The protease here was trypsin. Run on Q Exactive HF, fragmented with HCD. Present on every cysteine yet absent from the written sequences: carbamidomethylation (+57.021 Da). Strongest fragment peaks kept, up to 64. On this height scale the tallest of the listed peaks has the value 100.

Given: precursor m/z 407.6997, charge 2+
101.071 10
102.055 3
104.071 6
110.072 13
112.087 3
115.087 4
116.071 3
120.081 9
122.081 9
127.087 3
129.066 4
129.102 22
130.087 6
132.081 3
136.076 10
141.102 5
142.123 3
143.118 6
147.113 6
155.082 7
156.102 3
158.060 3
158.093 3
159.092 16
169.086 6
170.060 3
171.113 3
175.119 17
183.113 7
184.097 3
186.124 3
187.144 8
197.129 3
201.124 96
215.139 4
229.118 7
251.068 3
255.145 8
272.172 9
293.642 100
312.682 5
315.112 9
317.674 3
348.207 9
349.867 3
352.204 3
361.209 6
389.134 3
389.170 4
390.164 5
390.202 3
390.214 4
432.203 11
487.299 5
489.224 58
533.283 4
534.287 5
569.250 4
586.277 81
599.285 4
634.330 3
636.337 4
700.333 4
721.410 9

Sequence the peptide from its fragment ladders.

The precursor's neutral mass is 813.385 Da, given m/z 407.6997 and charge 2+.

y-ion series, C-terminus onward, starting at 19.018 (water plus a proton):
y1 175.119: +156.101 = R
y2 272.172: +97.053 = P
y3 432.203: +160.031 = C(+57.02)
y4 489.224: +57.021 = G
y5 586.277: +97.053 = P
Between the last y ion and the whole peptide (MH+): 228.12 = a gap consistent with D + L/I, or E + V

These singly charged ions give only part of the sequence: [228.12 Da]PGCPR.

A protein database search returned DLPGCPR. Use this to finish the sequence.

Gap 228.12 -> DL (228.111)
Total: 813.380 Da calculated, 813.385 Da from the precursor.

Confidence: 95%
Labelled peaks:
112.087 Imm-R-17
127.087 int. PG-28
155.082 int. PG
158.093 y1-17
175.119 y1
201.124 a2
229.118 b2
255.145 y2-17
272.172 y2
293.642 y5^2
315.112 int. PGC
432.203 y3
489.224 y4
569.250 y5-17
586.277 y5